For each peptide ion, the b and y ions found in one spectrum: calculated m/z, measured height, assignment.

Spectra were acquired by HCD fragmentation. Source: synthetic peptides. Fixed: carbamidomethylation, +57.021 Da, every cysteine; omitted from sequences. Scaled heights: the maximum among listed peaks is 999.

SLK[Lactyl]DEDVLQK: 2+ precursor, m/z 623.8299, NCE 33
147.113 208 y1
201.123 224 b2
275.171 236 y2
388.255 371 y3
401.239 303 b3
487.324 207 y4
516.266 39 b4
523.772 322 y8^2
580.314 31 y9^2
602.351 142 y5
731.393 308 y6
760.336 38 b6
846.420 999 y7
859.404 20 b7
1046.536 883 y8

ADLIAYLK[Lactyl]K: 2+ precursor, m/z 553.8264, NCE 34
147.113 69 y1
187.071 172 b2
300.155 515 b3
312.192 7 y4^2
347.229 594 y2
413.239 63 b4
460.313 282 y3
484.277 18 b5
623.376 350 y4
647.340 9 b6
694.413 999 y5
807.497 334 y6
920.582 70 y7
1035.609 24 y8

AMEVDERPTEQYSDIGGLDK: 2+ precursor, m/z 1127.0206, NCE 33
147.113 416 y1
203.085 191 b2
262.140 788 y2
332.127 294 b3
432.245 280 y4
489.267 999 y5
602.351 673 y6

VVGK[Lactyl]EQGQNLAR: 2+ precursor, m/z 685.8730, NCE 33
175.119 196 y1
199.144 270 b2
246.156 167 y2
256.166 45 b3
359.240 53 y3
456.282 36 b4
473.283 117 y4
558.294 55 y9^2
585.324 21 b5
586.805 17 y10^2
601.342 83 y5
636.339 33 y11^2
658.363 503 y6
770.404 39 b7
786.422 511 y7
898.463 103 b8
915.464 838 y8
1115.580 132 y9
1172.602 999 y10
1271.670 48 y11

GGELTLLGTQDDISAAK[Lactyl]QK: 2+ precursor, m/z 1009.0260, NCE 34
115.050 114 b2
147.113 77 y1
244.093 559 b3
275.171 173 y2
357.177 357 b4
458.225 345 b5
475.287 596 y3
546.325 519 y4
571.309 257 b6
617.362 402 y5
704.394 716 y6
817.478 242 y7
932.505 205 y8
1047.532 206 y9
1175.590 126 y10
1276.638 208 y11
1333.659 999 y12
1446.743 419 y13
1559.828 93 y14
1660.875 79 y15

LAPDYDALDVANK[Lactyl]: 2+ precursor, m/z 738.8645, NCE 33
185.128 359 b2
397.208 276 b4
459.232 148 y8^2
618.309 534 y5
646.804 596 y11^2
731.393 655 y6
802.430 644 y7
917.457 634 y8
1080.521 838 y9
1195.548 999 y10
1292.600 246 y11